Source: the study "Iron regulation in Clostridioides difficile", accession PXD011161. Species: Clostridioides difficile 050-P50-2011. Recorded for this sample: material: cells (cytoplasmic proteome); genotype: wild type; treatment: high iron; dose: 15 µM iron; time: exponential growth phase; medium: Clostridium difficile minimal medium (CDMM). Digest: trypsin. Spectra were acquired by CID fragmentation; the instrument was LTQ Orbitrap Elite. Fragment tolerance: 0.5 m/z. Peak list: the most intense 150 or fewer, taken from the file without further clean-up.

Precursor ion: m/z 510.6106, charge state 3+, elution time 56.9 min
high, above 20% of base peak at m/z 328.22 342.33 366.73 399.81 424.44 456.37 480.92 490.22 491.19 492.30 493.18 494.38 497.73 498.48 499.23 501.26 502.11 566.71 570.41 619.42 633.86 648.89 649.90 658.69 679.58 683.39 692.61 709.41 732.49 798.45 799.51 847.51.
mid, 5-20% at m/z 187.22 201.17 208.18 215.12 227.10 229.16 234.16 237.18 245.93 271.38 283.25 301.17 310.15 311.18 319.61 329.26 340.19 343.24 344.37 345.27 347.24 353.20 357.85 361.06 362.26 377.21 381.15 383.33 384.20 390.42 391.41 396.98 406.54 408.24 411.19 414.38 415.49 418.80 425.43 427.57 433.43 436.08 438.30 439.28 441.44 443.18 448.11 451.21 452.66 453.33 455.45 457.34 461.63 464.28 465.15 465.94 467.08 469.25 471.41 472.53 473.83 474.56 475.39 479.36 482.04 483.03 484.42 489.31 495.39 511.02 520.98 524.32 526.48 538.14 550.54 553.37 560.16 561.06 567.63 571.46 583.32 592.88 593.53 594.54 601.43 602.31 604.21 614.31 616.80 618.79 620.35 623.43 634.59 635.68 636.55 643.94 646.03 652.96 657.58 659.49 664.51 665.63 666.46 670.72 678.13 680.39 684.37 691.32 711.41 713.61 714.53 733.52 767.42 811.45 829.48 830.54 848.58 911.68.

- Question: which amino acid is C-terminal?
  Lysine [K].

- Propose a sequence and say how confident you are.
  TLLQNIDLEQQSK
Confidence: near certain, 99%

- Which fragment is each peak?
  m/z 234.16: y(2)
m/z 362.26: y(3)
m/z 490.22: y(4)
m/z 619.42: y(5)
m/z 732.49: y(6)
m/z 366.73: y(6)²⁺
m/z 847.51: y(7)
m/z 424.44: y(7)²⁺
m/z 480.92: y(8)²⁺
m/z 658.69: y(11)²⁺
m/z 215.12: b(2)
m/z 328.22: b(3)
m/z 570.41: b(5)
m/z 683.39: b(6)
m/z 342.33: b(6)²⁺
m/z 798.45: b(7)
m/z 399.81: b(7)²⁺
m/z 911.68: b(8)
m/z 520.98: b(9)²⁺
m/z 648.89: b(11)²⁺
m/z 692.61: b(12)²⁺
m/z 553.37: b(5)-NH3
m/z 187.22: a(2)
m/z 456.37: b(4) or b(8)²⁺
m/z 491.19: y(4) 13C
m/z 571.46: b(5) 13C
m/z 620.35: y(5) 13C
m/z 684.37: b(6) 13C
m/z 733.52: y(6) 13C
m/z 799.51: b(7) 13C
m/z 848.58: y(7) 13C

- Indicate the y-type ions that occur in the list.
  y2, y3, y4, y5, y6, y7, y8 and y11.

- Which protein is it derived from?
  DNA-directed RNA polymerase subunit beta' (rpoC, Q18CF3), residues 177 to 189.